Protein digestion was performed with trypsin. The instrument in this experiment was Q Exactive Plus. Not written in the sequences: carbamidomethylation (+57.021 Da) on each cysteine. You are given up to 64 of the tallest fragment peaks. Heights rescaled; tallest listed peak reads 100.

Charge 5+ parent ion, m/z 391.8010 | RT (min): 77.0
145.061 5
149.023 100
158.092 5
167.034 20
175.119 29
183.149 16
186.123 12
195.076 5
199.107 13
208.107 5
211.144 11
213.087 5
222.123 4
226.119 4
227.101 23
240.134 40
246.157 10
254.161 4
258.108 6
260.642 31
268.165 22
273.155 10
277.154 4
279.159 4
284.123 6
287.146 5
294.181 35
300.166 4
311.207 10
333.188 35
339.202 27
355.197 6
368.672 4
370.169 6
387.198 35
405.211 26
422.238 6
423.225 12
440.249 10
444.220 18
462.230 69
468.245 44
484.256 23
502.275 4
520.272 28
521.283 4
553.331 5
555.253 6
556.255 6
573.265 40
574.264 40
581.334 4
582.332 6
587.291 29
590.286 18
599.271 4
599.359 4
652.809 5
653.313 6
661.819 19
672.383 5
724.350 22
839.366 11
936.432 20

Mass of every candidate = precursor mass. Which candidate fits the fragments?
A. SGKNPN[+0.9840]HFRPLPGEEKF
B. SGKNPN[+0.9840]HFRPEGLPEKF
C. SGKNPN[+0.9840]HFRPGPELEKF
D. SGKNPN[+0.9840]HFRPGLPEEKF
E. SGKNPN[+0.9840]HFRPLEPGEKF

B

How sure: highly likely, 85%
Also possible: SGKN[+0.9840]PNHFRPEGLPEKF - less likely, 5%
Identified fragments (first sequence): 294.18 [y2], 423.23 [y3], 520.27 [y4], 260.64 [y4++], 145.06 [b2], 273.16 [b3], 387.20 [b4], 484.26 [b5], 599.27 [b6], 368.67 [b7++], 661.82 [b12++], 277.15 [y2-NH3], 405.21 [y3-H2O], 370.17 [b4-NH3], 652.81 [b12-H2O++], 268.17 [int. GLP], 284.12 [int. PEG], 300.17 [int. GKN], 355.20 [int. PEK], 653.31 [int. PN[+0.9840]HFR]